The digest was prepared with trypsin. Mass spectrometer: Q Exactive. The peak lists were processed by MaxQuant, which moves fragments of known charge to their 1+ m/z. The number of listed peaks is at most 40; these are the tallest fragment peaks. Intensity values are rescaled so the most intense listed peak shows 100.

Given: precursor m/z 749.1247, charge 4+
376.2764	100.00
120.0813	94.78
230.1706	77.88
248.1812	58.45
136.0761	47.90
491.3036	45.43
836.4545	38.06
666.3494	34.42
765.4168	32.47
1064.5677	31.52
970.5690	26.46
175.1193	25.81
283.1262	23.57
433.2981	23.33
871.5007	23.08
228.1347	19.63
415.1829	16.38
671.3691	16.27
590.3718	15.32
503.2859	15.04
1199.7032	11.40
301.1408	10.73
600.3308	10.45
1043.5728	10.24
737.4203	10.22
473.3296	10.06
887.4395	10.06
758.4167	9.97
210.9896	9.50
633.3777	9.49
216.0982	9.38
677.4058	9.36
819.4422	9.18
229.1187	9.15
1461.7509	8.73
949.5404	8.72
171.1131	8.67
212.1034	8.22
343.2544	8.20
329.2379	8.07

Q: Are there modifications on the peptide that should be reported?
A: Yes. Modification(s): a TMT 6/10/11-plex tag on the N-terminus, carbamidomethylation on C2 and a TMT 6/10/11-plex tag on K23.

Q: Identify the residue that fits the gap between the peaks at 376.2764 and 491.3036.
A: A difference of 115.0272 is observed; it matches aspartate (D), residue mass 115.0269.

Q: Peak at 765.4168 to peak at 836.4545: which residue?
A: Observed difference: 71.0377. Matching residue: alanine (A). Residue mass: 71.0371.

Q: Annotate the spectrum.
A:
* 376.28 = y1
* 491.30 = y2
* 590.37 = y3
* 677.41 = y4
* 343.25 = b1
* 503.29 = b2
* 666.35 = b3
* 765.42 = b4
* 836.45 = b5
* 949.54 = b6
* 1064.57 = b7
* 737.42 = a4
* 171.11 = VA internal
* 216.10 = NT internal
* 229.12 = LD internal
* 120.08 = F immonium
* 136.08 = Y immonium
* 230.17 = whole tag

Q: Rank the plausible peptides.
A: [+229.1629]-LC[+57.0215]YVALDFENEMNTAAASSSVDK[+229.1629]
Conf.: 0.99